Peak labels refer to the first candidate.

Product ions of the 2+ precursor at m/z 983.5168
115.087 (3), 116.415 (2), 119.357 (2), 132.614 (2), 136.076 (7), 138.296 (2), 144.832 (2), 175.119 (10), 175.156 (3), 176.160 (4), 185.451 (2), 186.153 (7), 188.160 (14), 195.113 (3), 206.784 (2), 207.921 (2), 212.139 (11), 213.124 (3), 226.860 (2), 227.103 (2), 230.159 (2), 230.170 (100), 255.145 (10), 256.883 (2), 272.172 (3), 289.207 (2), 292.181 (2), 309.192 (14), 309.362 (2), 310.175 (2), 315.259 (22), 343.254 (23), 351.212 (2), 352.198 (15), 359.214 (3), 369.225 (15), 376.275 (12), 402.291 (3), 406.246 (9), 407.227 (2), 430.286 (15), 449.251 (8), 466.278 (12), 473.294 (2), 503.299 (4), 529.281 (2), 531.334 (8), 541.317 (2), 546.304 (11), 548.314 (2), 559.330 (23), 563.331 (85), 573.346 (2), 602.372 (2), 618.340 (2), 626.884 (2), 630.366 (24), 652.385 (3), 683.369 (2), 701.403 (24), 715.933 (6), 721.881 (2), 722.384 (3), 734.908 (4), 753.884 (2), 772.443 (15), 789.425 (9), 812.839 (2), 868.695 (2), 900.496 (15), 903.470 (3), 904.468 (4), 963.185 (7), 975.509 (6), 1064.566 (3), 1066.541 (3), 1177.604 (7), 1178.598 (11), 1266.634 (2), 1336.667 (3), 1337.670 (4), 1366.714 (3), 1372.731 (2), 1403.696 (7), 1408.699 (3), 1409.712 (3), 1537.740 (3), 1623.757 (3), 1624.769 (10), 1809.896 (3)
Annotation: 136.076 (imm. Y); 175.119 (y1); 195.113 (internal PP); 227.103 (internal PE); 230.170 (cleaved tag); 255.145 (y2-NH3); 272.172 (y2); 315.259 (a1); 343.254 (b1); 351.212 (y3-H2O); 352.198 (y3-NH3); 369.225 (y3); 402.291 (a2); 430.286 (b2); 449.251 (y4-NH3); 466.278 (y4); 531.334 (a3); 541.317 (b3-H2O); 546.304 (y5-NH3); 559.330 (b3); 563.331 (y5); 602.372 (a4); 630.366 (b4); 701.403 (b5); 772.443 (b6); 789.425 (y7); 900.496 (b7); 903.470 (y8); 1066.541 (y9); 1177.604 (b9); 1336.667 (y12); 1337.670 (y12 isotope); 1403.696 (b11)
Interpretation: [TMT6plex]-ISEAAAQYNPEPPPPR
Certainty: secure, 99%
Runners-up: none in contention
PTMs: a TMT 6/10/11-plex tag on the N-terminus | Molecular formula: C85[13C]4H137N22[15N]O27 | Precursor mass error: +1.6 ppm | Matched intensity: 69% | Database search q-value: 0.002 | Species: Mus musculus | Termini: one end was not made by the enzyme | Order not shown by the fragments: P10-E11

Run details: This one is from Mus musculus. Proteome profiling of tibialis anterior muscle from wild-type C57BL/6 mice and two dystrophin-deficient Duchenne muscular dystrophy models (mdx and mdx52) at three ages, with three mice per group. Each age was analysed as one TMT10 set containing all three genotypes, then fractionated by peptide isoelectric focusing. Conditions of this sample: strain: C57BL/6 background; material: tibialis anterior muscle; health: mixed: healthy and Duchenne muscular dystrophy models; multiplexed genotypes: wild type, mdx, mdx52 (3 mice each); fraction: IEF fraction 49. Enzymatic digestion was performed using trypsin. Instrument = Q Exactive; fragmentation = HCD.